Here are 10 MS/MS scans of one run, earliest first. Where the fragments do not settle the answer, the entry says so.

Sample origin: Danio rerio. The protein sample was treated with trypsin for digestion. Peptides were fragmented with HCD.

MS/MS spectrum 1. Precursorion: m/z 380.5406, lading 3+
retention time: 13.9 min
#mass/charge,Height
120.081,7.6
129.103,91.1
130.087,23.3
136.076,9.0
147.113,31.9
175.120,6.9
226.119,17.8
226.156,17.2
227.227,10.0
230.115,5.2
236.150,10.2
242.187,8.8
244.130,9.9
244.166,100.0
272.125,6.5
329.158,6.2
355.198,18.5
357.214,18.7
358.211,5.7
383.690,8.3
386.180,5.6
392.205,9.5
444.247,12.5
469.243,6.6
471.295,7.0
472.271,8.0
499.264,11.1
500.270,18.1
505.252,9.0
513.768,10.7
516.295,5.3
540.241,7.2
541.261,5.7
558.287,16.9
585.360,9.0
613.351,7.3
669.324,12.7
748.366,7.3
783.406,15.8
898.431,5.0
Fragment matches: y1 +K = 147.113, y2 +P = 244.166, y4 +AE = 444.247, y5 +N = 558.287, y7 +PQ = 783.406, y7^2 = 392.205, y8 +D = 898.431, y9^2 +K = 513.768, b2 +IK = 242.187, b3 +D = 357.214, y1-18 = 129.103, y1-17 = 130.087, y2-18 = 226.156, y3-18 = 355.198, y5-17 = 541.261, y6-17 = 669.324, y7-17^2 = 383.690, y9-17^2 = 505.252, int. PQ = 226.119, int. KD = 244.130, int. KDPQ = 469.243, int. PQNAE = 540.241
Likeliest peptide: IKDPQNAEPK
Confidence: secure
Mods: none
Bonds covered: 7 of 9
Taxon: Danio rerio

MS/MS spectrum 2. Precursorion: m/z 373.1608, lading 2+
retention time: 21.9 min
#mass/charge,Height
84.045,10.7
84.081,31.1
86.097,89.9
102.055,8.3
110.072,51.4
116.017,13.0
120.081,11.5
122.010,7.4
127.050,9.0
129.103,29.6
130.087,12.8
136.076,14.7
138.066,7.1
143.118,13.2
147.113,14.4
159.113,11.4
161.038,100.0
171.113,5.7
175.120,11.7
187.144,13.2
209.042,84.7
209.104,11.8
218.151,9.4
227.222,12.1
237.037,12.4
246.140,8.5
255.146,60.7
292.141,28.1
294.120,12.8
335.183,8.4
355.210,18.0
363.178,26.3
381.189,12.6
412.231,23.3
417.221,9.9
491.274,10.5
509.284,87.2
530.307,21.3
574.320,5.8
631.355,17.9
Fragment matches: y1 +K = 147.113, y2 +A = 218.151, y3 +H = 355.210, y4 +G = 412.231, y5 +P = 509.284, y5^2 = 255.146, b2 +SC[+45.9877] = 237.037, y1-18 = 129.103, y1-17 = 130.087, a2 = 209.042, int. PGH = 292.141, int. PGHA = 363.178, K-17 immonium = 84.081, H immonium = 110.072
Likeliest peptide: SC[+45.9877]PGHAK
Confidence: probable

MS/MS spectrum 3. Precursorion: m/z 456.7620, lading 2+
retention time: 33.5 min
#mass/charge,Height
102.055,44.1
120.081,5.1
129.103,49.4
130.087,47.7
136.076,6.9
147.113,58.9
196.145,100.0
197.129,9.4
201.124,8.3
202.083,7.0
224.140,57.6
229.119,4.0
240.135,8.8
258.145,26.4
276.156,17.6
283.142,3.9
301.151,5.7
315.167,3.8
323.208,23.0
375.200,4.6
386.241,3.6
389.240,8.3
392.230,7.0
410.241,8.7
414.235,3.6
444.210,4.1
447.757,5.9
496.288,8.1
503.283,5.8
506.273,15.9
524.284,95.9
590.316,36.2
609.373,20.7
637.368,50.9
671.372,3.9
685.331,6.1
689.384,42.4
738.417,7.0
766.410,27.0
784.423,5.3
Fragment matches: nothing assigned
Likeliest peptide: unassigned

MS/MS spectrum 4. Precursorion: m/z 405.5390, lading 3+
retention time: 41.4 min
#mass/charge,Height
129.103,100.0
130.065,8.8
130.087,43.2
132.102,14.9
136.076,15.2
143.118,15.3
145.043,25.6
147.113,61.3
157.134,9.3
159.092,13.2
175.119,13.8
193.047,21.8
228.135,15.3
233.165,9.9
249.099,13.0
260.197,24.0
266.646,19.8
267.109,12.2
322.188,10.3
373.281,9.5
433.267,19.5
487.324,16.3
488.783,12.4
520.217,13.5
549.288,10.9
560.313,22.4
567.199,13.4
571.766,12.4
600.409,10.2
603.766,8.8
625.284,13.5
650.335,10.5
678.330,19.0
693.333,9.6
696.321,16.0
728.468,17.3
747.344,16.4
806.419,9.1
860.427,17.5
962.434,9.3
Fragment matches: y1 +K = 147.113, y2 +I = 260.197, y3 +L = 373.281, y4 +N = 487.324, y5 +I = 600.409, y6 +Q = 728.468, y7^2 +H = 433.267, y1-18 = 129.103, y1-17 = 130.087, y8-18^2 = 488.783, a2 = 193.047
Likeliest peptide: C[+45.9877]AEHQINLIK
Confidence: probable
Taxon: Danio rerio

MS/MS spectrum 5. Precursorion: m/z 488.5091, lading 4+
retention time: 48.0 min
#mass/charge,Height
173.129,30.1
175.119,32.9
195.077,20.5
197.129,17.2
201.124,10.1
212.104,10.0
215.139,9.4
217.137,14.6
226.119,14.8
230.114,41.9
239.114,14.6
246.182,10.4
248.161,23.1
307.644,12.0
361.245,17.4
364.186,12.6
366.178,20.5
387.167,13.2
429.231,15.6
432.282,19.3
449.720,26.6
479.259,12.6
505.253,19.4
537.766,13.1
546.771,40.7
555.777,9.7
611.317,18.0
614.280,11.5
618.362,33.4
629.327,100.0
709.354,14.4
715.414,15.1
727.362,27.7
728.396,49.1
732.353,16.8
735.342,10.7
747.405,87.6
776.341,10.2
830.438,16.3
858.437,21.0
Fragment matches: y1 +R = 175.119, y5 = 629.327, y6 +V = 728.396, b2 +HT = 239.114, b5 +HTH = 614.280, b5^2 = 307.644, b6 +L = 727.362, b6^2 = 364.186, b9^2 +PQG = 505.253, b10^2 +T = 555.777, y5-18 = 611.317, b6-18 = 709.354, b10-18^2 = 546.771
Likeliest peptide: HTHTHLPQGTLVET(-18.01)LER
Confidence: uncertain
Next best: HTHTHLPQGTLVETLE(-18.01)R [outside chance]; HTHTHLPQGTLVE(-18.01)TLER [outside chance]
The doubt is over which residue is modified.
Taxon: Danio rerio

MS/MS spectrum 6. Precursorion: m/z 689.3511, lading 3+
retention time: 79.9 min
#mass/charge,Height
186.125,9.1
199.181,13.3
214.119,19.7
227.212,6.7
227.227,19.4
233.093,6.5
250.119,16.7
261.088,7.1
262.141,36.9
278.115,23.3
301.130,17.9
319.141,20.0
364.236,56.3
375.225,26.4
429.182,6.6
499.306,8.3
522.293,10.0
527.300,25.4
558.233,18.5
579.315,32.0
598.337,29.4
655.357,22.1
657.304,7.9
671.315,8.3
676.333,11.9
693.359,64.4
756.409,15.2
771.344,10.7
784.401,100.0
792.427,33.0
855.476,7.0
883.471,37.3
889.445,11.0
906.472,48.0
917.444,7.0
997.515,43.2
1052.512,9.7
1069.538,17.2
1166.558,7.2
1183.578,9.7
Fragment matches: nothing assigned
Likeliest peptide: no confident match

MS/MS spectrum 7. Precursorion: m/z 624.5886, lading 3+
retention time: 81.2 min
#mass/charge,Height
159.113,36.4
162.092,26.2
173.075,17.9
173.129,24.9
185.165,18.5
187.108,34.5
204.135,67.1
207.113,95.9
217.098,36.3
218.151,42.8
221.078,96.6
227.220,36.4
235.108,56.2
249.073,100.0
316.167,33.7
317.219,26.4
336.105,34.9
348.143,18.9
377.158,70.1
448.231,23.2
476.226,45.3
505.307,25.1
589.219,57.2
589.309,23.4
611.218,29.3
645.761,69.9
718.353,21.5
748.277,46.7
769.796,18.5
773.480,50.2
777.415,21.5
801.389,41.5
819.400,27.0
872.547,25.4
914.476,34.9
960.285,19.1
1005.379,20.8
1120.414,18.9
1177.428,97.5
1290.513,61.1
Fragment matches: y2 +AK = 218.151, y5 +C[+45.9877]DE = 611.218, y6 +H = 748.277, y8 +Q[+0.9840]Q = 1005.379, y9 +D = 1120.414, y10 +G = 1177.428, y10^2 = 589.219, y11 +L = 1290.513, y11^2 = 645.761, y13^2 +C[+45.9877]V = 769.796, b2 +FS = 235.108, b2-18 = 217.098, b3-18 = 316.167, a2 = 207.113, int. SV-28 = 159.113, int. SV = 187.108, int. VC[+45.9877]-28 = 221.078, int. VC[+45.9877] = 249.073, int. SVC[+45.9877] = 336.105, int. VC[+45.9877]V = 348.143
Likeliest peptide: FSVC[+45.9877]VLGDQ[+0.9840]QHC[+45.9877]DEAK
Confidence: uncertain
Next best: FSVC[+45.9877]VLGDQQ[+0.9840]HC[+45.9877]DEAK [outside chance]
The doubt is over which residue is modified.
Taxon: Danio rerio

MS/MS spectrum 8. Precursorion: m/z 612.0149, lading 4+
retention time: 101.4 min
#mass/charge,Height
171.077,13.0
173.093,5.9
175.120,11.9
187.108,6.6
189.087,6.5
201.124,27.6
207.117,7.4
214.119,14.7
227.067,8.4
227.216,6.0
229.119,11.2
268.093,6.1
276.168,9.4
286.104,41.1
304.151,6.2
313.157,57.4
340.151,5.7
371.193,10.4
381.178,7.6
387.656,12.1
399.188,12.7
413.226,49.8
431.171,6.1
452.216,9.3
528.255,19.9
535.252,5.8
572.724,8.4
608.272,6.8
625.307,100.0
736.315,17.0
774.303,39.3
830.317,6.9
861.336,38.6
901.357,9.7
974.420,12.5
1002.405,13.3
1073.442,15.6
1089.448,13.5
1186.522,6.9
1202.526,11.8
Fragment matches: y1 +R = 175.120, y2 +T = 276.168, y3 +H = 413.226, y3^2 = 207.117, y4 +D = 528.255, y5 +P = 625.307, y5^2 = 313.157, y6 +C[+45.9877] = 774.303, y6^2 = 387.656, y7 +S = 861.336, y7^2 = 431.171, y8 +L = 974.420, y9 +D = 1089.448, y10 +L = 1202.526, b2 +ST[-18.0106] = 171.077, b3 +D = 286.104, b4 +I = 399.188, b11^2 = 572.724, b14^2 +VLD = 736.315, y5-18^2 = 304.151, b3-18 = 268.093, b4-18 = 381.178, b5-18 = 452.216, a4 = 371.193, int. AT = 173.093, int. SV = 187.108, int. LS = 201.124, int. DI = 229.119
Likeliest peptide: ST[-18.0106]DIATAC[+45.9877]EHSVLDLSC[+45.9877]PDHTR
Confidence: outside chance
Next best: STD[-18.0106]IATAC[+45.9877]EHSVLDLSC[+45.9877]PDHTR [outside chance]; S[-18.0106]TDIATAC[+45.9877]EHSVLDLSC[+45.9877]PDHTR [outside chance]
The doubt is over which residue is modified.

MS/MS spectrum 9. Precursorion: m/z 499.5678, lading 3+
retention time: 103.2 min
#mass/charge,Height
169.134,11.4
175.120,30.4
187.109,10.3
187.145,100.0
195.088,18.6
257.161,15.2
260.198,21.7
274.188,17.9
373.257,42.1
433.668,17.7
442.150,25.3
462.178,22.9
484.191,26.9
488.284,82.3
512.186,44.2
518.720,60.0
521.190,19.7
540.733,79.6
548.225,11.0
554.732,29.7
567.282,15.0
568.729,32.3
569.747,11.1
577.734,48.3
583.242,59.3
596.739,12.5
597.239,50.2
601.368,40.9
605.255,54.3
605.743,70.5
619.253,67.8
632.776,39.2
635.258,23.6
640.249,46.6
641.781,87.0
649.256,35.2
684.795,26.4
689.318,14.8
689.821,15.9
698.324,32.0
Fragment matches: y2 +IK = 260.198, y9^2 = 567.282, y10^2 +C[+45.9877] = 641.781, y11^2 +L = 698.324, y10-18^2 = 632.776, y11-18^2 = 689.318, y11-17^2 = 689.821, a2 = 187.145
Likeliest peptide: TLC(+45.99)YAVPYIEIK + a calcium ion in place of two protons (+37.947 Da) (site open)
Confidence: outside chance

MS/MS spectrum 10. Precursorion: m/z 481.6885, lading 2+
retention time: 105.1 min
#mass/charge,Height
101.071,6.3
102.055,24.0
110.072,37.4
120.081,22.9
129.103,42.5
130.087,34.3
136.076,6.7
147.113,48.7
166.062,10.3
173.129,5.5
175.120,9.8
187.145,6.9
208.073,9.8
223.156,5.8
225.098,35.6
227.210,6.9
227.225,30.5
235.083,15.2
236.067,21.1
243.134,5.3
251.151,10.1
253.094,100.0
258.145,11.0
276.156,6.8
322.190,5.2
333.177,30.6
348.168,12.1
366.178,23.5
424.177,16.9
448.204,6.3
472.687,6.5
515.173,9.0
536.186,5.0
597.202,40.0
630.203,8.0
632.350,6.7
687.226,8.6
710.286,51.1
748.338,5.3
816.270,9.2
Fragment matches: y1 +K = 147.113, y2 +E = 276.156, y3 +G = 333.177, y4 +D = 448.204, y5 +C[+45.9877] = 597.202, y6 +L = 710.286, y7^2 +H = 424.177, b2 +DH = 253.094, b3 +L = 366.178, b4 +C[+45.9877] = 515.173, b5 +D = 630.203, b6 +G = 687.226, b7 +E = 816.270, y1-18 = 129.103, y1-17 = 130.087, y2-18 = 258.145, b2-18 = 235.083, b3-18 = 348.168, a2 = 225.098, prec-18^2 = 472.687, int. HL-28 = 223.156, int. HL = 251.151, E immonium = 102.055, H immonium = 110.072
Likeliest peptide: DHLC[+45.9877]DGEK
Confidence: probable
Taxon: Danio rerio